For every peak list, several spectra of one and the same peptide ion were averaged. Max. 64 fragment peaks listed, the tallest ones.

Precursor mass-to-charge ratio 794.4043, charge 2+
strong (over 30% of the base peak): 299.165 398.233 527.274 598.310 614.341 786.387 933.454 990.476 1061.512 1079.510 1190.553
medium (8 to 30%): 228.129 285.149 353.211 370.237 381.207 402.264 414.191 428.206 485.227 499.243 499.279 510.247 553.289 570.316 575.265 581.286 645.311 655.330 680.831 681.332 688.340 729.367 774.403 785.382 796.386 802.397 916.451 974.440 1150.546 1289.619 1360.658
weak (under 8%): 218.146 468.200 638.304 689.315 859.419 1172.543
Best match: LNAVEAGFGDPDAIAK, 0.99
Modified residues: none
Calculated monoisotopic mass: 1586.7940 Da
Share of listed intensity explained: 81%
Backbone bonds with an ion: 11 of 15
Order not fixed by the main ion series: L1-N2, P11-D12, A13-I14, A15-K16
Ion assignments:
218.146  y2+
228.129  b2+
285.149  int NAV
299.165  b3+
370.237  a4+
381.207  b4-NH3+
398.233  b4+
402.264  y4+
414.191  int NAVE
499.279  y5-H2O+
510.247  b5-NH3+
527.274  b5+
570.316  a6+
581.286  b6-NH3+
598.310  b6+
614.341  y6+
638.304  b7-NH3+
645.311  y13++
655.330  b7+
680.831  y14++
681.332  y14++ iso1
729.367  y7+
774.403  a8+
785.382  prec-H2O++
786.387  y8+
802.397  b8+
859.419  b9+
933.454  y9+
974.440  b10+
990.476  y10+
1061.512  y11+
1172.543  y12-H2O+
1190.553  y12+
1289.619  y13+
1360.658  y14+

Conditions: Sample species: Zea mays. The fragments were produced by CID.